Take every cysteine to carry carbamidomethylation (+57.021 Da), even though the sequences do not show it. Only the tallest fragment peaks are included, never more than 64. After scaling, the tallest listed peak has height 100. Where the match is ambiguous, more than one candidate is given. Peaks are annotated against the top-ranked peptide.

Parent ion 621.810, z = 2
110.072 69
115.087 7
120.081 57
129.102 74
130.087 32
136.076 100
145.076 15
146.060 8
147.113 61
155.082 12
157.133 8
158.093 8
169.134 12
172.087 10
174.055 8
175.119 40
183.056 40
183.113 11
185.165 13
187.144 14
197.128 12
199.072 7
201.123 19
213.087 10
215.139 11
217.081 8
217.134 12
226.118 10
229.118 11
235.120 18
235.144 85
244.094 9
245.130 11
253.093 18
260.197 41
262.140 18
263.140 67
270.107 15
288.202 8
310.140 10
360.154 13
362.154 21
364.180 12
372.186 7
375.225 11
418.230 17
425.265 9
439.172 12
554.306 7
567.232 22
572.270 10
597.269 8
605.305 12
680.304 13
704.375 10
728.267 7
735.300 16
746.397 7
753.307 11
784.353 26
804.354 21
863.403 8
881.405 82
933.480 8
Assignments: 147.113 is y1; 262.140 is y2; 572.270 is y4; 784.353 is y6; 881.405 is y7; 263.140 is b2; 129.102 is y1-18; 130.087 is y1-17; 863.403 is y7-18; 245.130 is b2-18; 235.144 is a2; 169.134 is int(VP-28); 197.128 is int(VP); 213.087 is int(PD); 310.140 is int(PPD); 735.300 is int(PPDYFD); 120.081 is F immonium; 136.076 is Y immonium
Call: VYVPPDYFDK
Posterior probability: 90%
Modified residues: none
Molecular formula: C61H83N11O17
Share of listed intensity explained: 50%
Cleavages seen: 6 of 9
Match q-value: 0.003
Order taken from the database: V1-Y2, P5-D6, Y7-F8

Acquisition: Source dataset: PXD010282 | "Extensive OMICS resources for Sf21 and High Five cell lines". The study covers Spodoptera frugiperda and Trichoplusia ni. Sample details: strain: Sf21; material: cells; extract: tryptic peptides, high pH reversed-phase prefractionated; method: MaxQuant Andromeda peak list, HCD FTMS. Digestion of the proteins employed trypsin. Multiply charged fragments may be listed at their singly charged m/z, since the data were charge-deconvoluted.